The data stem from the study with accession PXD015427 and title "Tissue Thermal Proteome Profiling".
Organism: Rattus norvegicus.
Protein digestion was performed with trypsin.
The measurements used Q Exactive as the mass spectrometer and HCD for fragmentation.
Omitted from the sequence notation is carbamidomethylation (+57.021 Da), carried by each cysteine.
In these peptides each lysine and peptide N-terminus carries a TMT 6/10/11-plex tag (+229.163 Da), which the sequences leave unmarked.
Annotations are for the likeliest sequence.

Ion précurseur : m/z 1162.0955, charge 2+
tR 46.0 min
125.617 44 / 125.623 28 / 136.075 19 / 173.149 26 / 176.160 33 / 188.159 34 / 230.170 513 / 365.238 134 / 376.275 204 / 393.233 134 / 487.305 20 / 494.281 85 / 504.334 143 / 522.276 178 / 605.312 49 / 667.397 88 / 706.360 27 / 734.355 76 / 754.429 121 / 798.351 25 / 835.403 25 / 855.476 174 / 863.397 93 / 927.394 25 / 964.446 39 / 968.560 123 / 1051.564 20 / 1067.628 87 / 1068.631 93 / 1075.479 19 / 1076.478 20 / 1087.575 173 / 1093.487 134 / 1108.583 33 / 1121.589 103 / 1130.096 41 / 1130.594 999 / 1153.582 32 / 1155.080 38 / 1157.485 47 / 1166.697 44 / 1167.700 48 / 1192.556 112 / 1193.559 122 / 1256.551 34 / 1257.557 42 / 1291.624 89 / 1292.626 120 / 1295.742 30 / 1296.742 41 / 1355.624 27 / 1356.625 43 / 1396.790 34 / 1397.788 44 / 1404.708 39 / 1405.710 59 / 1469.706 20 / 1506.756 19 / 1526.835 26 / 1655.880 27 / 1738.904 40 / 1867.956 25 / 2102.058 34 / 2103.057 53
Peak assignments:
376.275 → y1 +K
504.334 → y2 +Q
667.397 → y3 +Y
754.429 → y4 +S
855.476 → y5 +T
968.560 → y6 +I
1067.628 → y7 +V
1166.697 → y8 +V
1295.742 → y9 +E
1396.790 → y10 +T
393.233 → b1 +Y
522.276 → b2 +E
798.351 → b4 +M(+15.99)E
927.394 → b5 +E
1157.485 → b7 +TE
1256.551 → b8 +V
1355.624 → b9 +V
487.305 → y2-NH3
605.312 → b3-CH4SO
734.355 → b4-CH4SO
863.397 → b5-CH4SO
964.446 → b6-CH4SO
1093.487 → b7-CH4SO
1192.556 → b8-CH4SO
1291.624 → b9-CH4SO
1404.708 → b10-CH4SO
365.238 → a1
494.281 → a2
1130.096 → precursor-CH4SO^2
1153.582 → precursor-NH3^2
136.075 → imm Y
230.170 → whole tag
1068.631 → y7+i
1167.700 → y8+i
1193.559 → b8-CH4SO+i
1257.557 → b8+i
1292.626 → b9-CH4SO+i
1296.742 → y9+i
1356.625 → b9+i
1397.788 → y10+i
1405.710 → b10-CH4SO+i
Possible identities:
* YEM(+15.99)EETEVVITSYQK, 99%
Modified residues: oxidation on M3 | Formula: C97[13C]8H165N19[15N]2O35S | Bond coverage: 13 of 14 | Protein match: Non-muscle caldesmon (Cald1, Q62736) | Protein positions: 154-168 | Taxon: Rattus norvegicus | Precursor neutral mass: 2322.176 Da | Stretches of unproven order: M3-E4